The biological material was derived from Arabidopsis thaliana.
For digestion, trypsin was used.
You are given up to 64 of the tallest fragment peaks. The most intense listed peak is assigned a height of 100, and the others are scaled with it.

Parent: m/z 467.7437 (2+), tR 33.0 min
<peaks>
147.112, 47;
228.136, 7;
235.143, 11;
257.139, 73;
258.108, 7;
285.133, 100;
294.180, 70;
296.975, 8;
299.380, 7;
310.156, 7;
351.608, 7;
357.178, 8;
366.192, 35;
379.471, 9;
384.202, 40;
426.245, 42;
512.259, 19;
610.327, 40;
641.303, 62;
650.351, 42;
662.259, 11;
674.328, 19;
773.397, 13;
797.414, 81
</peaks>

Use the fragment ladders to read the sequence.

Precursor m/z 467.7437, charge 2+, neutral mass 933.473 Da.

y series (read from the C-terminus; start 19.018, water plus a proton):
y1 147.112: +128.094 = K
y2 294.180: +147.068 = F
y? 650.351: +356.171 = a gap, not read here
y? 797.414: +147.063 = F
MH+ minus the last y ion: 137.07 = H

Starting from a proton (1.007), the b series reads from the N-terminus:
b2 285.133: +284.126 = a gap that may be F + H (this step gives no order)
b3 384.202: +99.069 = V
b4 512.259: +128.057 = Q
b5 641.303: +129.044 = E
Mass difference, last b ion to MH+ minus H2O: 275.17 = a gap that may be F + K (this step gives no order)

Sequence matched: HFVQEFK (theoretical mass 933.471 Da).

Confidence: 99%
Assigned peaks: 285.133: b2; 797.414: y6; 257.139: a2; 294.180: y2; 641.303: b5; 147.112: y1; 650.351: y5; 384.202: b3; 366.192: b3-H2O; 512.259: b4; 357.178: int. VQE; 258.108: int. QE